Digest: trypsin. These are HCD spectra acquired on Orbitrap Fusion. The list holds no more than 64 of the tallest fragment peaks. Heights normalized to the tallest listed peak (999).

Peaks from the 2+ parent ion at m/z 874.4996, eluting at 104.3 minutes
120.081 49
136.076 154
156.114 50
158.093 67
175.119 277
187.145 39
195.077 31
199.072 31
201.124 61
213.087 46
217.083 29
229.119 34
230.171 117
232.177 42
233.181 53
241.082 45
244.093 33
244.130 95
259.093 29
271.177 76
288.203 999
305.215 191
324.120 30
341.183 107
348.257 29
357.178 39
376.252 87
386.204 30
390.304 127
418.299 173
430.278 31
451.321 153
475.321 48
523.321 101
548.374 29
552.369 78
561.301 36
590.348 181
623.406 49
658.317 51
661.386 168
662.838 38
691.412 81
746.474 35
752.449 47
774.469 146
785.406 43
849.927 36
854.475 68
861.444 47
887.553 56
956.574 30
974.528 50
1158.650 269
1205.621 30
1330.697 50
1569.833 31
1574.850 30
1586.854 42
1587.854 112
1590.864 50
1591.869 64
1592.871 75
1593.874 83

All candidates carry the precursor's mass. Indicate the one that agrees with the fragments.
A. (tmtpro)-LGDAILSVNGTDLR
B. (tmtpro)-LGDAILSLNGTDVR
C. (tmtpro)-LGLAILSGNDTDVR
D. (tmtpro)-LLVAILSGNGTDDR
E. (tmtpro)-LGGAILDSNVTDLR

Chosen: A ((tmtpro)-LGDAILSVNGTDLR).

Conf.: 99%
Peak annotations: 175.119: y1 | 288.203: y2 | 561.301: y5 | 861.444: y8 | 974.528: y9 | 1158.650: y11 | 1330.697: y13 | 418.299: b1 | 475.321: b2 | 590.348: b3 | 661.386: b4 | 774.469: b5 | 887.553: b6 | 158.093: y1-NH3 | 271.177: y2-NH3 | 386.204: y3-NH3 | 658.317: y6-NH3 | 956.574: b7-H2O | 390.304: a1 | 746.474: a5 | 199.072: int TD-H2O | 201.124: int LS | 217.083: int TD | 229.119: int DL | 244.093: int GDA | 357.178: int GDAI | 305.215: tag ion